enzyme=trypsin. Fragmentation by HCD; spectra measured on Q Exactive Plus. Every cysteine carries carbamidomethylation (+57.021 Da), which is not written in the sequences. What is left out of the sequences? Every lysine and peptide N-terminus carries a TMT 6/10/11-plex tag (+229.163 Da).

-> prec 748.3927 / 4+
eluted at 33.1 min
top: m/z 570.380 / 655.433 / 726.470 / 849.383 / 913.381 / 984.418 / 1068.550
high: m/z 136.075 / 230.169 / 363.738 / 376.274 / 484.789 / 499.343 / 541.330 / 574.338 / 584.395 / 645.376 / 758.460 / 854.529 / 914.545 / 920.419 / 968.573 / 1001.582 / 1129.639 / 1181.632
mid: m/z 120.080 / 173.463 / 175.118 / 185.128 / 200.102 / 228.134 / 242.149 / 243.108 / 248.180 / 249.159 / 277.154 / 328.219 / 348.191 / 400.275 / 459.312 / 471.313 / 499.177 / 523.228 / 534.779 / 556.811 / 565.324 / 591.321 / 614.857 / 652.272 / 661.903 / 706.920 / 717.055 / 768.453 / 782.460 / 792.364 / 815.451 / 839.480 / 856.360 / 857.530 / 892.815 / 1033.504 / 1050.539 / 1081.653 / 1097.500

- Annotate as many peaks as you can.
  y1 +R 175.12
y4 +NM(+15.99)S 523.23
y5 +E 652.27
y7 +GF 856.36
y8 +G 913.38
y9 +A 984.42
y10 +I 1097.50
b2 +AV 400.28
b3 +A 471.31
b4 +L 584.40
b5 +A 655.43
b6 +A 726.47
b7 +Q 854.53
b8 +N 968.57
b9 +I 1081.65
y7-CH4SO 792.36
y8-CH4SO 849.38
y9-CH4SO 920.42
y10-CH4SO 1033.50
internal IAG 242.15
imm F 120.08
whole tag 230.17

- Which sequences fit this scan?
  AVALAAQNIQLGLSDAQIAGGFENM(+15.99)SR
Probability: 0.99

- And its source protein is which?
  acetyl-CoA C-acetyltransferase (CTHT_0034340, G0S665, Chaetomium thermophilum), residues 126 to 152.

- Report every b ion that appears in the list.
  b2, b3, b4, b5, b6, b7, b8 and b9.

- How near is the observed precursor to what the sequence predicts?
  -2.6 ppm, based on a calculated m/z of 748.3946.

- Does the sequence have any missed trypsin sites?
  No.